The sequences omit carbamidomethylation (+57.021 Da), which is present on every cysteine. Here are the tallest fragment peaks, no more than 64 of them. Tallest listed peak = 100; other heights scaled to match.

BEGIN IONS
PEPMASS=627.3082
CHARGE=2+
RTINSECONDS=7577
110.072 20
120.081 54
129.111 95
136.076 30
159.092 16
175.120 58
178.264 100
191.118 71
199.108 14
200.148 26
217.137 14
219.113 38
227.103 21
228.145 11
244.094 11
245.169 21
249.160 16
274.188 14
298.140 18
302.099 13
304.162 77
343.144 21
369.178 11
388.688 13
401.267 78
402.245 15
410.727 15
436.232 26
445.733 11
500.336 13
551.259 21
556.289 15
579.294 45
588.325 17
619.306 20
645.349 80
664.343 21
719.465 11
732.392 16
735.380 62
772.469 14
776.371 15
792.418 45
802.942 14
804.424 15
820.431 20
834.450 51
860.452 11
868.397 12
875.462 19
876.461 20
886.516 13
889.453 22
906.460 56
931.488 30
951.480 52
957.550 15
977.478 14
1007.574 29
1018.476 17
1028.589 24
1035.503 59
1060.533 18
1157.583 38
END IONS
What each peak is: Imm-F 120.081; Imm-W 159.092; y1 175.120; a2 191.118; b2 219.113; y2 274.188; y3 402.245; y4 588.325; y5 645.349; y6 792.418; y7 906.460; y8-NH3 1018.476; y8 1035.503
Proposed sequence: AFENFGWQVR - confident
Calculated monoisotopic mass: 1252.5989 Da; Mass error: +2.3 ppm; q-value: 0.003; Observed mass: 1252.602 Da; Peptide ends: one end was not made by the enzyme; Order not shown by the fragments: A1-F2

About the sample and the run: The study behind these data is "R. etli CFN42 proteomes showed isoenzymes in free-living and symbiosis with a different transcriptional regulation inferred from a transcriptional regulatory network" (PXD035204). Species sampled: Rhizobium etli CFN 42. Sample conditions: strain: CFN42; material: free-living cells; setting: free-living culture; time: 6 h growth; medium: minimal medium with ammonium chloride and succinate. Cleavage enzyme: trypsin. Acquisition details: instrument LTQ, fragmentation HCD.